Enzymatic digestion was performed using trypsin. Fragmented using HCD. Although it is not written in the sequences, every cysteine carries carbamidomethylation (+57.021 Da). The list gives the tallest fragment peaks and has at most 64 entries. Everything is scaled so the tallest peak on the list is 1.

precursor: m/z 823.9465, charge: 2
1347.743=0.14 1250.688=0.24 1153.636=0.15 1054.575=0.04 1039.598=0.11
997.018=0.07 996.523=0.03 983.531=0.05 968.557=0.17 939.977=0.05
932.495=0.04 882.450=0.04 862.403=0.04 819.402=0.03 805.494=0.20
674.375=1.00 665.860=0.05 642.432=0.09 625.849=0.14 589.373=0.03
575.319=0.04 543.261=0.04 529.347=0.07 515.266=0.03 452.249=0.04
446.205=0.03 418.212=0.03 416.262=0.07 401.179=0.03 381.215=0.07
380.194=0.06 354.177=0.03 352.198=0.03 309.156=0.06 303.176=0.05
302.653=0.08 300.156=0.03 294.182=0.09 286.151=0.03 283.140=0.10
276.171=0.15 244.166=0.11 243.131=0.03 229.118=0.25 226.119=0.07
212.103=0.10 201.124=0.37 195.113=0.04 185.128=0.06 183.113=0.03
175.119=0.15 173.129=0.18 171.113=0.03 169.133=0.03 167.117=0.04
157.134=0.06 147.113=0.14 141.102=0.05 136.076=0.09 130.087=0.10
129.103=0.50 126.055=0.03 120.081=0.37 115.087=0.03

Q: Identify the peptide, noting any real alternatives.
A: DLAPPNAYYLIIQR
Certainty: confident

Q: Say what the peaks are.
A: Y immonium (136.08) | int LA-CO (157.13) | int PP-CO (167.12) | y1 (175.12) | int LA (185.13) | int PP (195.11) | a2 (201.12) | int PN (212.10) | b2 (229.12) | int PNA (283.14) | y2-NH3 (286.15) | b3 (300.16) | y2 (303.18) | int PPN (309.16) | int APPN (380.19) | y3 (416.26) | int PNAY (446.21) | y4 (529.35) | y10(2+) (625.85) | y5 (642.43) | y11-NH3(2+) (665.86) | y11(2+) (674.38) | y6 (805.49) | y7 (968.56) | y8 (1039.60) | y9 (1153.64) | y10 (1250.69) | y11 (1347.74)

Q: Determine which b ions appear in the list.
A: b2 and b3.